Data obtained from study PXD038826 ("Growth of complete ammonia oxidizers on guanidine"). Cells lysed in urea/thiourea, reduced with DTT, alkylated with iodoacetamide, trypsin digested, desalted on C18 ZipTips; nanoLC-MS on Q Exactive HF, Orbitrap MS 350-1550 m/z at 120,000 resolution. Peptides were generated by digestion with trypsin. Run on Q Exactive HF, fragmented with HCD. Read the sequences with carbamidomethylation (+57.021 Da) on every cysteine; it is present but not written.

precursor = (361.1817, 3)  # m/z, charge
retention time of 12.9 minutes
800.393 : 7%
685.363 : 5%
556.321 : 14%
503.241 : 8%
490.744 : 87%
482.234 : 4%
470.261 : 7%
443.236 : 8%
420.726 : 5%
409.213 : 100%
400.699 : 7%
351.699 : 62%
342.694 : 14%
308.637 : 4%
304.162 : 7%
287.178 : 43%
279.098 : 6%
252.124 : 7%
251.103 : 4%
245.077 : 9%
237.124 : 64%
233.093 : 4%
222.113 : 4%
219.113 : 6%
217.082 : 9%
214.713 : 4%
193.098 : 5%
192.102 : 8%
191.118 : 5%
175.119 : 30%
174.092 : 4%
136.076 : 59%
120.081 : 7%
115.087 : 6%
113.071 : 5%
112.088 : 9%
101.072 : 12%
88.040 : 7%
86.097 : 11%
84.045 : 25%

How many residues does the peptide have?
8 residues in total.

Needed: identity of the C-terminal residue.
Arginine, R.

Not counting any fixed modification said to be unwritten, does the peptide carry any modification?
Negative.

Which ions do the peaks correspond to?
  175.119 y_1
  304.162 y_2
  287.178 y_4++
  351.699 y_5++
  409.213 y_6++
  490.744 y_7++
  443.236 y_3-NH3
  556.321 y_4-NH3
  685.363 y_5-NH3
  342.694 y_5-H2O++
  800.393 y_6-NH3
  400.699 y_6-NH3++
  482.234 y_7-NH3++
  237.124 a_2
  217.082 internal-DE-CO
  245.077 internal-DE
  251.103 internal-YD-CO
  279.098 internal-YD
  84.045 E-H2O immonium
  86.097 L/I immonium
  88.040 D immonium
  112.088 R-NH3 immonium
  136.076 Y immonium

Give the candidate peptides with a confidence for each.
TYDELRER
Conf.: very high